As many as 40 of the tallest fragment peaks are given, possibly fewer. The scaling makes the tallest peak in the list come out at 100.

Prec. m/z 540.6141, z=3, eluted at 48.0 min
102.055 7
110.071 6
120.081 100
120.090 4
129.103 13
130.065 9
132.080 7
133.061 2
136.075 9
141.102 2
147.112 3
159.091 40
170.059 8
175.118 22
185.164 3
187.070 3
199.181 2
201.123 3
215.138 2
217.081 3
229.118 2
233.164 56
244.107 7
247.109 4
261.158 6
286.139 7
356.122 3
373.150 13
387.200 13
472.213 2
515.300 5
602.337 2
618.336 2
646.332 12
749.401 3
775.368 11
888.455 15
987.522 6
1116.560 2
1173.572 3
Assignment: FIWGEVLEMKPDR (firm, 99%)
Chemical formula: C75H114N18O20S
Calculated monoisotopic mass: 1618.8177 Da
Mass error: +1.7 ppm
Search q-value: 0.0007
Stretches of unproven order: F1-I2, P11-D12
Explained peaks: y1 at 175.118 | y3 at 387.200 | y4 at 515.300 | y5 at 646.332 | y6 at 775.368 | y7 at 888.455 | y8 at 987.522 | y9 at 1116.560 | y10 at 1173.572 | b2 at 261.158 | a2 at 233.164 | internal GE at 187.070 | internal EV-CO at 201.123 | internal EV at 229.118 | internal WG at 244.107 | internal GEV at 286.139 | internal WGE at 373.150 | internal WGEV at 472.213 | imm. E at 102.055 | imm. F at 120.081 | imm. W at 159.091

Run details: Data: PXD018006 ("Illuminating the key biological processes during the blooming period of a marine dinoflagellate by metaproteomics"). Taxon: Prorocentrum donghaiense. Conditions of this sample: material: cells (field phytoplankton); setting: coastal sea, dinoflagellate bloom area; extract: tryptic peptides, high-pH reversed-phase fraction. Proteins were proteolysed with trypsin. The mass spectrometer used was Q Exactive HF, with HCD as the fragmentation method.